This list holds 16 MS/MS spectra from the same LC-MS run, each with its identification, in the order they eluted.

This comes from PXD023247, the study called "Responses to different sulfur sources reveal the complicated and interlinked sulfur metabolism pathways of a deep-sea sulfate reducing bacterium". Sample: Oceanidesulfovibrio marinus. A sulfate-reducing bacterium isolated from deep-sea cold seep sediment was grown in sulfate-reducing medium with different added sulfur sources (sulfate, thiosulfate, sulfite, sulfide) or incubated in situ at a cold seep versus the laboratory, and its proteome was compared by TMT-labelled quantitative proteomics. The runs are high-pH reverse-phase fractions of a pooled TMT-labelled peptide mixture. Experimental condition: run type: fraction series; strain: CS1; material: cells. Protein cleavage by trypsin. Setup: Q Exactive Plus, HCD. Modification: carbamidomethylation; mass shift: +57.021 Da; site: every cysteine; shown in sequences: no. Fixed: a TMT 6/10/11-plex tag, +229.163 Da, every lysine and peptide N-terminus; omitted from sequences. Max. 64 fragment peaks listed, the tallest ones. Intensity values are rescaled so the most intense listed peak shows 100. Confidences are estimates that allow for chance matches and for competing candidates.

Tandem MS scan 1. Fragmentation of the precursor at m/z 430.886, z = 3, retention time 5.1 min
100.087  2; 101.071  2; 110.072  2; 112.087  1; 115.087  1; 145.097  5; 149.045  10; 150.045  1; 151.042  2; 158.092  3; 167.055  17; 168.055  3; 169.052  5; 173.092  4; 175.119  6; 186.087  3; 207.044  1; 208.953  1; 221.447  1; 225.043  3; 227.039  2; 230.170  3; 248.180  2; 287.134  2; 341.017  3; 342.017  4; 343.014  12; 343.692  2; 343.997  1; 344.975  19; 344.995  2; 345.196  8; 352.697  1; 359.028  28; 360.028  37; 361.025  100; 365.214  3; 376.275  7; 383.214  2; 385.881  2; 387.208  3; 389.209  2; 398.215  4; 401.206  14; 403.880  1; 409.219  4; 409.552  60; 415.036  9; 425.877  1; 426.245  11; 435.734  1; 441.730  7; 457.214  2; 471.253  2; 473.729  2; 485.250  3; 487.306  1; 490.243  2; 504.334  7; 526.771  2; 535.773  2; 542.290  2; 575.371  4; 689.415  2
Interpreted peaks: prec-CH4SO 3+ at 409.552, b5 2+ at 401.206, y4-CH4SO at 426.245, b1 at 345.196, y8-CH4SO 2+ at 441.730, y1 at 175.119, y1-NH3 at 158.092, b7 2+ at 485.250, intact tag at 230.170, y4 at 490.243, y8 2+ at 473.729, imm Q at 101.071, b4 2+ at 343.692, imm R-NH3 at 112.087
Shortlist:
- DQGRDPAM[Oxidation]R (fairly confident)
Modified residues: oxidation on M8
Molecular formula: C48[13C]4H88N17[15N]O18S
Theoretical neutral mass: 1289.6349 Da
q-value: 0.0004
Residues whose order the peaks leave open: Q2-R4, P6-A7

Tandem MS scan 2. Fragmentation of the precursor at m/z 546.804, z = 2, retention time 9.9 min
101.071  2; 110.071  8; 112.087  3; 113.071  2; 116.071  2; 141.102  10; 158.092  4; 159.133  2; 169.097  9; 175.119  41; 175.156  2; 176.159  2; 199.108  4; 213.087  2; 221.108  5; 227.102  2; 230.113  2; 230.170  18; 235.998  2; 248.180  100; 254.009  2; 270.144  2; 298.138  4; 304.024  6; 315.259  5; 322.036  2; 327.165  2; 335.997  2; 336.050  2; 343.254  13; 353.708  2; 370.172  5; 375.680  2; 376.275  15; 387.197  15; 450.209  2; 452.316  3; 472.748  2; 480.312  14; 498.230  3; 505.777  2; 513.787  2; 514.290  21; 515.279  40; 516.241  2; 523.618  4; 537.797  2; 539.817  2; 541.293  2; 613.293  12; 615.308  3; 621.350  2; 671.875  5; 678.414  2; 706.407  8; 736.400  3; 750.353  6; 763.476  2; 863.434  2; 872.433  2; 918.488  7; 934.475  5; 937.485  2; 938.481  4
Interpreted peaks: y1 at 175.119, intact tag at 230.170, y3 at 387.197, b2 at 480.312, b1 at 343.254, y5 at 613.293, b4 at 706.407, imm H at 110.071, b6 at 918.488, y6 at 750.353, y3-NH3 at 370.172, a1 at 315.259, y1-NH3 at 158.092, a2 at 452.316, imm R-NH3 at 112.087, y4-H2O at 498.230, y4 at 516.241, y6 2+ at 375.680, b4 2+ at 353.708, a4 at 678.414, prec-H2O 2+ at 537.797
Shortlist:
- LHPEPDR (confident)
Modified residues: only the fixed ones
Molecular formula: C45[13C]4H78N13[15N]O14
Theoretical neutral mass: 1091.5926 Da
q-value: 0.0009
Residues whose order the peaks leave open: P5-D6

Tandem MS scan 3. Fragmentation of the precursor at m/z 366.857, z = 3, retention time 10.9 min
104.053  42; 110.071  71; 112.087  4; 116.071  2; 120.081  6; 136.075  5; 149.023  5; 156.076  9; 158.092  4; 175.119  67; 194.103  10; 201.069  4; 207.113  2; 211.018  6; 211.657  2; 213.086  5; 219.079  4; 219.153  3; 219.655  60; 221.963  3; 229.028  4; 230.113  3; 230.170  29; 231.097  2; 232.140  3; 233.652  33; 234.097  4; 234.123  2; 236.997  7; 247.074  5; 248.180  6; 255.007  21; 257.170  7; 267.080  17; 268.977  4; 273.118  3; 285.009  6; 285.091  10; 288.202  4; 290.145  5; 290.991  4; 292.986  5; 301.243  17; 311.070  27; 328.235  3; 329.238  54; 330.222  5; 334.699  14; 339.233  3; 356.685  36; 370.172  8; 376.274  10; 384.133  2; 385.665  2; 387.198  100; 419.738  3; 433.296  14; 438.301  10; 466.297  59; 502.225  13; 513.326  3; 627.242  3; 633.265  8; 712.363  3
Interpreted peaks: y3 at 387.198, imm H at 110.071, y1 at 175.119, b2 at 466.297, b1 at 329.238, imm M at 104.053, b4 2+ at 356.685, b2 2+ at 233.652, intact tag at 230.170, a1 at 301.243, y4 at 502.225, a2 at 438.301, y3 2+ at 194.103, y5 at 633.265, y3-NH3 at 370.172, int(MD) at 247.074, int(DP) at 213.086, y2 at 290.145, y1-NH3 at 158.092, imm R-NH3 at 112.087, int(MD-CO) at 219.079, y2-NH3 at 273.118, b4 at 712.363, y6 2+ at 385.665, int(HMD) at 384.133
Shortlist:
- VHMDPDR (confident)
Modified residues: only the fixed ones
Molecular formula: C43[13C]4H76N13[15N]O14S
Theoretical neutral mass: 1097.5491 Da
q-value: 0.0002
Residues whose order the peaks leave open: none

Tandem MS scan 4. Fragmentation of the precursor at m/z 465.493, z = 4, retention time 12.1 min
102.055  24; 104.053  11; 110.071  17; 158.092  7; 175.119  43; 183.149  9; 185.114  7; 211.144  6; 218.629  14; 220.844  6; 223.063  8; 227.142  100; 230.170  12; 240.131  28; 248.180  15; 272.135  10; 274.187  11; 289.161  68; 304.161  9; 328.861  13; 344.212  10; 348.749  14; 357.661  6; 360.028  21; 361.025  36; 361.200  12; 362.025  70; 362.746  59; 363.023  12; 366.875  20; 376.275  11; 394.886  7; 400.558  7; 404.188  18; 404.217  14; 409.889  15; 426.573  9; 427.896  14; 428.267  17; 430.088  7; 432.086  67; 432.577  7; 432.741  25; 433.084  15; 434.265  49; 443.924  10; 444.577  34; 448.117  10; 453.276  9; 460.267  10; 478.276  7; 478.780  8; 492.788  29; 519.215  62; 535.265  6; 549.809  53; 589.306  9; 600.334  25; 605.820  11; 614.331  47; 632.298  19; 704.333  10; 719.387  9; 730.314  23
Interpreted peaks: y2 at 289.161, y4 at 519.215, b2 2+ at 362.746, b5 2+ at 549.809, b6 2+ at 614.331, y1 at 175.119, b4 2+ at 492.788, imm E at 102.055, b5 3+ at 366.875, y5 at 632.298, y3 at 404.188, b3 2+ at 428.267, imm H at 110.071, b6 3+ at 409.889, b4 3+ at 328.861, intact tag at 230.170, b6-NH3 2+ at 605.820, imm M at 104.053, y2-NH3 at 272.135, b8-H2O 2+ at 719.387, y1-NH3 at 158.092
Shortlist:
- KHMENELDDNR (confident)
Modified residues: only the fixed ones
Molecular formula: C71[13C]8H129N21[15N]2O26S
Theoretical neutral mass: 1857.9409 Da
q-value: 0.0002
Residues whose order the peaks leave open: K1-H2

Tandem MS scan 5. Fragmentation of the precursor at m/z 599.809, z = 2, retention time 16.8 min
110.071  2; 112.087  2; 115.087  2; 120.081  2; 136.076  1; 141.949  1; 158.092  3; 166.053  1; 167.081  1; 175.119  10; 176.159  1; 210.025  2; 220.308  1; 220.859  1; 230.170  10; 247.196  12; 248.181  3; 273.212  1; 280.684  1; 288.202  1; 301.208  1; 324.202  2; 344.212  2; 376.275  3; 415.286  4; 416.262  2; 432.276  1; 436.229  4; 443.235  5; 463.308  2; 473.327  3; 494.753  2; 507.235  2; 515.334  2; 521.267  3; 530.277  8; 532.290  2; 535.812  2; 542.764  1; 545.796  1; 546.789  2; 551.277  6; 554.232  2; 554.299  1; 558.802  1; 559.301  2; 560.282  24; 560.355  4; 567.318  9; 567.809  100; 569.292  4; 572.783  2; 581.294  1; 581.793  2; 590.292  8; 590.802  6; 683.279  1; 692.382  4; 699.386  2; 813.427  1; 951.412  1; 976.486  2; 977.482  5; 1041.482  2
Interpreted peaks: prec-CH4SO 2+ at 567.809, y1 at 175.119, intact tag at 230.170, prec-H2O 2+ at 590.802, y4 at 436.229, y1-NH3 at 158.092, imm F at 120.081, b5-CH4SO at 699.386, imm R-NH3 at 112.087, b7-CH4SO at 813.427
Shortlist:
- GM[Oxidation]VTEGGFR (fairly confident)
Modified residues: oxidation on M2
Molecular formula: C48[13C]4H84N13[15N]O16S
Theoretical neutral mass: 1197.6015 Da
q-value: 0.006
Residues whose order the peaks leave open: G1-E5, G6-F8

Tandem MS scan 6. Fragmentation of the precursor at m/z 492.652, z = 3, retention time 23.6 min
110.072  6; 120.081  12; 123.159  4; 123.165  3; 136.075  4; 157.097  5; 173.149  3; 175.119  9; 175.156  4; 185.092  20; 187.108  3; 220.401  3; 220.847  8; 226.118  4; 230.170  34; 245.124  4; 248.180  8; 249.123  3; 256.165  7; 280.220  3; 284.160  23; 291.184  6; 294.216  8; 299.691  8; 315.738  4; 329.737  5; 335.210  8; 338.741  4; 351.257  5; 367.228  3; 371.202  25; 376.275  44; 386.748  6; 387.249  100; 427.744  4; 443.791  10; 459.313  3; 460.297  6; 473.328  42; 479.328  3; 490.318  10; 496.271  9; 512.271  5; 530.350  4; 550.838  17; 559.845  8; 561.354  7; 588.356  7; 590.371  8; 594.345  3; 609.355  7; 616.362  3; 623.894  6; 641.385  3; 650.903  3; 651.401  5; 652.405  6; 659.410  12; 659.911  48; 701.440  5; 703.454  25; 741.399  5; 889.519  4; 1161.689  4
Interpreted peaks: b3 2+ at 387.249, y1 at 376.275, intact tag at 230.170, y4 at 703.454, b6 2+ at 550.838, b4 2+ at 443.791, y3 at 590.371, b1 2+ at 294.216, b2 2+ at 329.737, y6 at 889.519
Shortlist:
- KADLVDK (confident)
Modified residues: only the fixed ones
Molecular formula: C58[13C]12H121N12[15N]3O18
Theoretical neutral mass: 1474.9328 Da
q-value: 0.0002
Residues whose order the peaks leave open: V5-D6

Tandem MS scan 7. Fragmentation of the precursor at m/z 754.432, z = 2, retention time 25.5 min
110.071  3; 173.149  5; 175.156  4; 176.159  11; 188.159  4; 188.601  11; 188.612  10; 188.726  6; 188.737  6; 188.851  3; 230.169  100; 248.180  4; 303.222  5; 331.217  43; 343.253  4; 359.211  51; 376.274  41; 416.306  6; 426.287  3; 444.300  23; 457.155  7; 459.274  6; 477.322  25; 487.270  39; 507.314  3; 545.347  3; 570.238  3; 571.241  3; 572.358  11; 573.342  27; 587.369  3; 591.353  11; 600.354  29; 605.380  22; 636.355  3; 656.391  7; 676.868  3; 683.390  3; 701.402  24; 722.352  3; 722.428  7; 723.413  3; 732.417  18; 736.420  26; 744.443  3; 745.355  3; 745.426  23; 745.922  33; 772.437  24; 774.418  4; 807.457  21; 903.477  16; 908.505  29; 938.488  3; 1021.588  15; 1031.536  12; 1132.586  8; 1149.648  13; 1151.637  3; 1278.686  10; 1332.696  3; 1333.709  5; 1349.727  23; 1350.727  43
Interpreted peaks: intact tag at 230.169, b1 at 359.211, a1 at 331.217, y1 at 376.274, b2 at 487.270, prec-NH3 2+ at 745.922, b3 at 600.354, y6 at 908.505, y4 at 736.420, y2 at 477.322, b5 at 772.437, b4 at 701.402, prec-H2O 2+ at 745.426, y3 at 605.380, y5 at 807.457, b6 at 903.477, y7 at 1021.588, y8 at 1149.648, b7 at 1031.536, a3 at 572.358, b8 at 1132.586, a2 at 459.274, b4-H2O at 683.390, y3-H2O at 587.369, a5 at 744.443
Shortlist:
- EQLTAMQTK (confident)
Modified residues: only the fixed ones
Molecular formula: C59[13C]8H116N14[15N]2O20S
Theoretical neutral mass: 1506.8482 Da
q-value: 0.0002
Residues whose order the peaks leave open: none

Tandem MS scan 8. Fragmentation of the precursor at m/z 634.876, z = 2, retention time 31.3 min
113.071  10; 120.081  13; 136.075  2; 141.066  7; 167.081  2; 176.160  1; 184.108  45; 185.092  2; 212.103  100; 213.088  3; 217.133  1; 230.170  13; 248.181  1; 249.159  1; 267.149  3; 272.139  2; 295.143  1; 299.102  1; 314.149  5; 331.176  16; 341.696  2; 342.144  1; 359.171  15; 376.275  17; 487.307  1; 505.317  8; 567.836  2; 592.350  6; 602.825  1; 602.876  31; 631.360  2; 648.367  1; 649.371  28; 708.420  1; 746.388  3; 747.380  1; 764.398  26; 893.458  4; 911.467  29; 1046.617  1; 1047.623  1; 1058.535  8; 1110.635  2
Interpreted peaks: prec-CH4SO 2+ at 602.876, y1 at 376.275, imm F at 120.081, intact tag at 230.170, b6 at 893.458, y4 at 708.420
Shortlist:
- M[Oxidation]LAFANK (fairly confident)
Modified residues: oxidation on M1
Molecular formula: C52[13C]8H99N11[15N]2O14S
Theoretical neutral mass: 1267.7364 Da
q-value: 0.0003
Residues whose order the peaks leave open: M1-A3, F4-N6

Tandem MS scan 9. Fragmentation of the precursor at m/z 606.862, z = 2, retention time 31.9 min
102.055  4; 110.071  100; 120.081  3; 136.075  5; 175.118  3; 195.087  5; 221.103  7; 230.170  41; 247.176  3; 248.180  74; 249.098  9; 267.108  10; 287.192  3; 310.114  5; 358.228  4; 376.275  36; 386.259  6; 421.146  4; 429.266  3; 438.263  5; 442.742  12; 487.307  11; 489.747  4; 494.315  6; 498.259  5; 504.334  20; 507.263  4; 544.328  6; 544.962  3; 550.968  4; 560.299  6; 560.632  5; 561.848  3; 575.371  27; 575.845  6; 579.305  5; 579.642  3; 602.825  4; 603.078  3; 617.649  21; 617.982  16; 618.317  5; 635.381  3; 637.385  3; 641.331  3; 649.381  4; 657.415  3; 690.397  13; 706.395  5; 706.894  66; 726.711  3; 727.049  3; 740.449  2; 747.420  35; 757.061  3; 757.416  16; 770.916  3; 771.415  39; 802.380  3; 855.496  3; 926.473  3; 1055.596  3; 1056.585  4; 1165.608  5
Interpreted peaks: intact tag at 230.170, y1 at 376.275, b1 at 358.228, y6 at 855.496, imm F at 120.081, b2 at 429.266, y4 at 637.385
Shortlist:
- QAFGGFK (fairly confident)
Modified residues: only the fixed ones
Molecular formula: C52[13C]8H91N11[15N]2O13
Theoretical neutral mass: 1211.7068 Da
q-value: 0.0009
Residues whose order the peaks leave open: G4-F6

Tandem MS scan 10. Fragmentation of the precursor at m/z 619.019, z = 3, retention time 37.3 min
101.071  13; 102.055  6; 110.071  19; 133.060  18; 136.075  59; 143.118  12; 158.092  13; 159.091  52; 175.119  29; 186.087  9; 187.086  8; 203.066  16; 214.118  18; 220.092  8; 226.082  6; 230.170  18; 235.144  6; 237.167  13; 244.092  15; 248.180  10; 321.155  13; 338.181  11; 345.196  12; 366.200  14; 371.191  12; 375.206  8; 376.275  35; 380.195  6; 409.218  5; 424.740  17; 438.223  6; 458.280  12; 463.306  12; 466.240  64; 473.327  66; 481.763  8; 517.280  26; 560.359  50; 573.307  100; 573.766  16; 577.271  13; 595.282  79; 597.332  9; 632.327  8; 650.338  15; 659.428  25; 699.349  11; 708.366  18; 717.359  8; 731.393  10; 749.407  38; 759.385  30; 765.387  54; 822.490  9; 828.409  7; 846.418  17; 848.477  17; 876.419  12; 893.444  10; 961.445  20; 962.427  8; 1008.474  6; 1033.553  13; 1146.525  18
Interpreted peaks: y2 at 473.327, imm Y at 136.075, y3 at 560.359, b5 at 749.407, y1 at 376.275, y4 at 659.428, intact tag at 230.170, b6 at 848.477, b4 at 650.338, b8 at 1033.553, y2 2+ at 237.167, b5-H2O at 731.393, y5 at 822.490, b4-H2O at 632.327
Shortlist:
- MSTTVVNAYVSPK (confident)
Modified residues: only the fixed ones
Molecular formula: C77[13C]8H141N17[15N]2O24S
Theoretical neutral mass: 1854.0327 Da
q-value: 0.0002
Residues whose order the peaks leave open: M1-T4, N7-A8
Another precursor seems to contribute: DLDWSDQGIEGAYR [z=3] - y1 at 175.119, y2 at 338.181, y3 at 409.218, b2 at 458.280, y4 at 466.240, b3 at 573.307, y5 at 595.282, y6 at 708.366, b4 at 759.385, y7 at 765.387, b5 at 846.418, y8 at 893.444, b6 at 961.445, y9 at 1008.474, b8 at 1146.525

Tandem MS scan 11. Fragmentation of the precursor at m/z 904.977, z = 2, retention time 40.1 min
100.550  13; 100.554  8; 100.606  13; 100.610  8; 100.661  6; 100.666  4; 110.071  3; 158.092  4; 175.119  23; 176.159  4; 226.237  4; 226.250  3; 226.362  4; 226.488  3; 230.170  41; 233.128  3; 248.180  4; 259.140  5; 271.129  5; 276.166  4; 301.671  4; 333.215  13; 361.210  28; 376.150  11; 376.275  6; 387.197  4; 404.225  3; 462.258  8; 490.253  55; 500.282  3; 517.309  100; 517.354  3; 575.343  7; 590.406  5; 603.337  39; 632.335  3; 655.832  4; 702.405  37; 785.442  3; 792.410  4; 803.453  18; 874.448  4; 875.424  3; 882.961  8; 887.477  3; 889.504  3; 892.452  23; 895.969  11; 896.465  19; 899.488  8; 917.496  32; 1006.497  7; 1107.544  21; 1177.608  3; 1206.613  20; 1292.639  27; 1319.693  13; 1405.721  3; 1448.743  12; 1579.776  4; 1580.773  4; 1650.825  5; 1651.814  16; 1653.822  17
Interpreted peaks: y4 at 517.309, b2 at 490.253, intact tag at 230.170, b3 at 603.337, b4 at 702.405, b6 at 917.496, b1 at 361.210, b9 at 1292.639, y7 at 892.452, y1 at 175.119, y9 at 1107.544, y10 at 1206.613, prec-NH3 2+ at 896.465, b5 at 803.453, y11 at 1319.693, a1 at 333.215, y12 at 1448.743, int(PYD) at 376.150, prec-H2O 2+ at 895.969, a2 at 462.258, b6-H2O at 899.488, y8 at 1006.497, a3 at 575.343, y2-NH3 at 259.140, y3-NH3 at 387.197, y7-H2O at 874.448, y2 at 276.166, y1-NH3 at 158.092, y5 at 632.335, b5-H2O at 785.442, a6 at 889.504, y3 at 404.225, b10 at 1405.721, y4-NH3 at 500.282, y7-NH3 at 875.424, b8 at 1177.608
Shortlist:
- MEIVTNPYDLQTR (confident)
Modified residues: only the fixed ones
Molecular formula: C76[13C]4H130N19[15N]O25S
Theoretical neutral mass: 1807.9341 Da
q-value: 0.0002
Residues whose order the peaks leave open: P7-Y8

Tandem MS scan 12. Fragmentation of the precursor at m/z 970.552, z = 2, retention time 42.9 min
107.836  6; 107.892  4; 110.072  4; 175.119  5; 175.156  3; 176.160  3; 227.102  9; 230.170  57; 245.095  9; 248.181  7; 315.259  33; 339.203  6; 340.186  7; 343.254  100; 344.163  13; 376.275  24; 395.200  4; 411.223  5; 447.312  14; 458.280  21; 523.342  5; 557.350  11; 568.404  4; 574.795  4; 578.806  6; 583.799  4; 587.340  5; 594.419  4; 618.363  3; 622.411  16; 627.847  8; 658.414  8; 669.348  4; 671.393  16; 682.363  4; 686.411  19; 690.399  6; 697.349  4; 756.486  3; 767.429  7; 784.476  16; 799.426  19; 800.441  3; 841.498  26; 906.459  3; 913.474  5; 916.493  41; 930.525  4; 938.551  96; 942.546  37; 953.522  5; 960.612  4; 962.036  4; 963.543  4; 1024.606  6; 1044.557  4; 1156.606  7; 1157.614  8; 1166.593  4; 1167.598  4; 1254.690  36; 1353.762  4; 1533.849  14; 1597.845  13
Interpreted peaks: b1 at 343.254, prec-CH4SO 2+ at 938.551, intact tag at 230.170, y6 at 916.493, y9 at 1254.690, a1 at 315.259, y1 at 376.275, b4 at 686.411, y12 2+ at 799.426, b4-CH4SO at 622.411, y2 at 447.312, y12-CH4SO at 1533.849, int(PM[Oxidation]V) at 344.163, y12 at 1597.845, int(PM[Oxidation]) at 245.095, int(PE) at 227.102, y9 2+ at 627.847, a4 at 658.414, y12-CH4SO 2+ at 767.429, int(PLQ) at 339.203, y4 at 690.399, b7 at 1024.606, b3-CH4SO at 523.342, b3 at 587.340, b7-CH4SO at 960.612, int(PM[Oxidation]VPLQ) at 682.363, y7 at 1044.557, y10 at 1353.762, prec-NH3 2+ at 962.036
Shortlist:
- LPM[Oxidation]VPLQPENEAK (confident)
Modified residues: oxidation on M3
Molecular formula: C81[13C]8H148N18[15N]2O25S
Theoretical neutral mass: 1939.0854 Da
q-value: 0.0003
Residues whose order the peaks leave open: P2-M3, P5-L6, P8-E9, N10-E11

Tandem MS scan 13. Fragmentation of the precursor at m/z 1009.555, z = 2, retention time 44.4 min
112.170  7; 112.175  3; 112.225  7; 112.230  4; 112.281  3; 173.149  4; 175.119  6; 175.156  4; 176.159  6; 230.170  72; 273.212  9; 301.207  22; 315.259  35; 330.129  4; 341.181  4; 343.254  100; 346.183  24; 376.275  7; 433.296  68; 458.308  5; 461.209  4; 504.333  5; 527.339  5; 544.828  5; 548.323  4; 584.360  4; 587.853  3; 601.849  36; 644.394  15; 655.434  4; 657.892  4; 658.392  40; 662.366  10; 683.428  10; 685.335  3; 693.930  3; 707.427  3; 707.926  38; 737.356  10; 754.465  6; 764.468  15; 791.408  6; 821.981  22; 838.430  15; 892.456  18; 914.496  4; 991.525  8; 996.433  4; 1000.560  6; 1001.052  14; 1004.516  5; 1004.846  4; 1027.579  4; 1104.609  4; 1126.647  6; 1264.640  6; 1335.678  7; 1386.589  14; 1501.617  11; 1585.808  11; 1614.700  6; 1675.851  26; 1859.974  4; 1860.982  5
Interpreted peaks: b1 at 343.254, intact tag at 230.170, y2 at 433.296, a1 at 315.259, y14 at 1675.851, y6 at 892.456, y14 2+ at 838.430, b13 at 1585.808, y4 at 662.366, b5 at 683.428, y7 at 991.525, y1 at 376.275, y10 at 1335.678, b9 at 1126.647, b6 at 754.465, y9 at 1264.640, y5 at 791.408, b3 at 527.339, b4 at 584.360, y8 at 1104.609, y3 at 548.323, a5 at 655.434, b8 at 1027.579, int(PSGV) at 341.181, b7 at 914.496
Shortlist:
- LPSGVACLVTENDGK (confident)
Modified residues: only the fixed ones
Molecular formula: C81[13C]8H150N20[15N]2O28S
Theoretical neutral mass: 2017.0920 Da
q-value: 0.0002
Residues whose order the peaks leave open: P2-S3

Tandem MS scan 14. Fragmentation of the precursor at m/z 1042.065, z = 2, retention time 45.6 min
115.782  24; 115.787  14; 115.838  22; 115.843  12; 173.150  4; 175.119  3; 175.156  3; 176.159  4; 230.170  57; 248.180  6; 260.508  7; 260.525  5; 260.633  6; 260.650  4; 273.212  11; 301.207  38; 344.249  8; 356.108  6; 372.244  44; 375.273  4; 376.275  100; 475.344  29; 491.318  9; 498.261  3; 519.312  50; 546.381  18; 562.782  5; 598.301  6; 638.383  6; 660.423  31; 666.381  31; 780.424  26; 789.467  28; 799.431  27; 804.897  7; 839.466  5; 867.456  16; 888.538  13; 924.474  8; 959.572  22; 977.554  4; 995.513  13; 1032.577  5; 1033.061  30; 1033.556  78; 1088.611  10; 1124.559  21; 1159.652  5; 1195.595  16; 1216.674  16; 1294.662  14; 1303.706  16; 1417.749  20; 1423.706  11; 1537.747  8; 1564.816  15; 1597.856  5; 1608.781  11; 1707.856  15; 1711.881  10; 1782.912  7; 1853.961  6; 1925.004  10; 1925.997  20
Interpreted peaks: y1 at 376.275, prec-NH3 2+ at 1033.556, intact tag at 230.170, b3 at 519.312, b2 at 372.244, b1 at 301.207, y4 at 660.423, b4 at 666.381, prec-H2O 2+ at 1033.061, y2 at 475.344, y5 at 789.467, b5 at 780.424, y7 at 959.572, b9 at 1124.559, y12 at 1417.749, y3 at 546.381, b6 at 867.456, y10 at 1216.674, b10 at 1195.595, y11 at 1303.706, y13 at 1564.816, b15 at 1707.856, b11 at 1294.662, b8 at 995.513, y6 at 888.538, a1 at 273.212, b12 at 1423.706, b14 at 1608.781, y14 at 1711.881, y8 at 1088.611, a3 at 491.318, b7 at 924.474, b13 at 1537.747, a2 at 344.249, y15 at 1782.912, a4 at 638.383, y9 at 1159.652, a6 at 839.466
Shortlist:
- AAFFNSGAEAVENAVK (confident)
Modified residues: only the fixed ones
Molecular formula: C88[13C]8H149N21[15N]2O28
Theoretical neutral mass: 2082.1151 Da
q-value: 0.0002
Residues whose order the peaks leave open: none

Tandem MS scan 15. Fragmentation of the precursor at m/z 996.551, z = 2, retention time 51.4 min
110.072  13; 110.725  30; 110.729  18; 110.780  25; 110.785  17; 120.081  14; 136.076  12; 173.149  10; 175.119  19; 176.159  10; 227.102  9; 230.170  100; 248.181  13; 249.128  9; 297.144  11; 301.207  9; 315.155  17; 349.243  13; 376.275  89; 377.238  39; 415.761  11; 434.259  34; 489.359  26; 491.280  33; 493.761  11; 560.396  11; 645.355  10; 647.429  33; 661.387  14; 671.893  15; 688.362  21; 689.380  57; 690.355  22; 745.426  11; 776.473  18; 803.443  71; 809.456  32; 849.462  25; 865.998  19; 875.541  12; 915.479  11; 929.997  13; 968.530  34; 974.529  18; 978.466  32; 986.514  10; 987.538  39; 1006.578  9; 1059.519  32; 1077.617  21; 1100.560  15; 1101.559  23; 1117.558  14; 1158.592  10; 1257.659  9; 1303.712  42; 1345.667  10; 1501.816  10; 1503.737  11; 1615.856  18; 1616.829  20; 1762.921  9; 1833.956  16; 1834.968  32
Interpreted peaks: intact tag at 230.170, y1 at 376.275, b5 at 689.380, y10 at 1303.712, prec-H2O 2+ at 987.538, b1 at 377.238, b2 at 434.259, b3 at 491.280, y4 at 647.429, y2 at 489.359, y8 at 1077.617, b14 at 1616.829, y5 at 776.473, y14 at 1615.856, b9 at 1117.558, imm F at 120.081, a5 at 661.387, a1 at 349.243, y6 at 875.541, b7 at 915.479, y3 at 560.396, b13 at 1503.737, b8 at 986.514, y12 at 1501.816, b11 at 1345.667, y7 at 1006.578, int(PE) at 227.102
Shortlist:
- FGGPTPEAMVESALK (confident)
Modified residues: only the fixed ones
Molecular formula: C84[13C]8H148N18[15N]2O26S
Theoretical neutral mass: 1991.0803 Da
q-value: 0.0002
Residues whose order the peaks leave open: P4-T5, P6-E7

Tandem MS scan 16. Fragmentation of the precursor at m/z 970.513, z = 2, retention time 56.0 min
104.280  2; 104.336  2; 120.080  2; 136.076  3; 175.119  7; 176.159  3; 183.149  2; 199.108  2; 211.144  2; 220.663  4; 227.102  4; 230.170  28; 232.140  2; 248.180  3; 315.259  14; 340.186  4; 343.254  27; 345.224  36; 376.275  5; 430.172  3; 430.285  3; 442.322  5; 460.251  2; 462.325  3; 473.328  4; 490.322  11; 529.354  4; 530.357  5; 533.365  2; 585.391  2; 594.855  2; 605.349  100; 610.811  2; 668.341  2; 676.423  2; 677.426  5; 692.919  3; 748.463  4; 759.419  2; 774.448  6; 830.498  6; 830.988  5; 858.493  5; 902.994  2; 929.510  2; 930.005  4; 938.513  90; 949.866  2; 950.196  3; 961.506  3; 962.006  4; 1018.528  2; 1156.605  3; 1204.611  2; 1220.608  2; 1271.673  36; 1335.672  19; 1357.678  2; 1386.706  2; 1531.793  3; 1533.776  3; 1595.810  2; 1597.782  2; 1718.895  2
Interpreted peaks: b3 at 605.349, prec-CH4SO 2+ at 938.513, y3 at 345.224, y12-CH4SO at 1271.673, intact tag at 230.170, b1 at 343.254, y12 at 1335.672, a1 at 315.259, b2 at 490.322, y1 at 175.119, a6 at 830.498, b6 at 858.493, prec-H2O 2+ M+1 at 962.006, y14-CH4SO at 1533.776, prec-H2O 2+ at 961.506, b12-CH4SO at 1531.793, a2 at 462.325, y4 at 460.251, y2 at 232.140, b9 at 1220.608, y9-CH4SO at 1018.528, y11-H2O 2+ at 610.811, y13-CH4SO at 1386.706, y12 2+ at 668.341, imm F at 120.080, b5 at 759.419
Shortlist:
- IFDPGVM[Oxidation]NTLFDLGR (confident)
Modified residues: oxidation on M7
Molecular formula: C85[13C]4H139N20[15N]O25S
Theoretical neutral mass: 1939.0076 Da
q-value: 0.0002
Residues whose order the peaks leave open: P4-G5, M7-T9, L10-F11